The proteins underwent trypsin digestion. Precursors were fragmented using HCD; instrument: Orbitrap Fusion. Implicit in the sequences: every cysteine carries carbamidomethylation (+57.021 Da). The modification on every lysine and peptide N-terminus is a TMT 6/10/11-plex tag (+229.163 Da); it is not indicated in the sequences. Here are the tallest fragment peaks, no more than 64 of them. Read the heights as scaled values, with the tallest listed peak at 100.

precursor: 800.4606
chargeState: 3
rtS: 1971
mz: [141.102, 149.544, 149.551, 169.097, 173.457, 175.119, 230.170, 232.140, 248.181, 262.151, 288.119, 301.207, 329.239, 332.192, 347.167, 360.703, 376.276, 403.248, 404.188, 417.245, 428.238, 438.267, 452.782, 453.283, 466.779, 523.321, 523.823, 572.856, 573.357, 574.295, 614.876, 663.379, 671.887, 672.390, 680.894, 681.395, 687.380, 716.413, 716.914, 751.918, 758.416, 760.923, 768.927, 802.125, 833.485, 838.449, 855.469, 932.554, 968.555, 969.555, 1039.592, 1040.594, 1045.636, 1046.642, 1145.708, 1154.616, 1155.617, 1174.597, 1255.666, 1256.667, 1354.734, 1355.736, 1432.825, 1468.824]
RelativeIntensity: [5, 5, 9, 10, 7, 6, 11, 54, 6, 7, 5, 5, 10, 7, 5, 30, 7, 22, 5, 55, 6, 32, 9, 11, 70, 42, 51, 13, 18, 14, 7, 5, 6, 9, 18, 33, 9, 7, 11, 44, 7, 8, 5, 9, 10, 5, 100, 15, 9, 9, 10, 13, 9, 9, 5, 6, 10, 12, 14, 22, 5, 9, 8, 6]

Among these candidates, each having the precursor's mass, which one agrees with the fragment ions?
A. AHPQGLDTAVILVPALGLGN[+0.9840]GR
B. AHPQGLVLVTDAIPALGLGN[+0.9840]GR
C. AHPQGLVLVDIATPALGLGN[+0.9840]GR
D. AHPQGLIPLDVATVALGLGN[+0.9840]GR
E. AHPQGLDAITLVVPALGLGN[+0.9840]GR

Option B, AHPQGLVLVTDAIPALGLGN[+0.9840]GR.

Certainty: high, 99%
Peak identities: 175.119 is y1, 232.140 is y2, 347.167 is y3, 404.188 is y4, 574.295 is y6, 687.380 is y7, 758.416 is y8, 855.469 is y9, 428.238 is y9++, 968.555 is y10, 1039.592 is y11, 1154.616 is y12, 1255.666 is y13, 1354.734 is y14, 301.207 is b1, 438.267 is b2, 663.379 is b4, 332.192 is b4++, 360.703 is b5++, 833.485 is b6, 417.245 is b6++, 932.554 is b7, 466.779 is b7++, 1045.636 is b8, 523.321 is b8++, 572.856 is b9++, 680.894 is b11++, 716.413 is b12++, 838.449 is y9-NH3, 671.887 is b11-H2O++, 141.102 is int. PA-CO, 169.097 is int. PA, 288.119 is int. TDA, 230.170 is tag ion, 523.823 is b8++ iso1, 573.357 is b9++ iso1, 716.914 is b12++ iso1, 969.555 is y10 iso1, 1046.642 is b8 iso1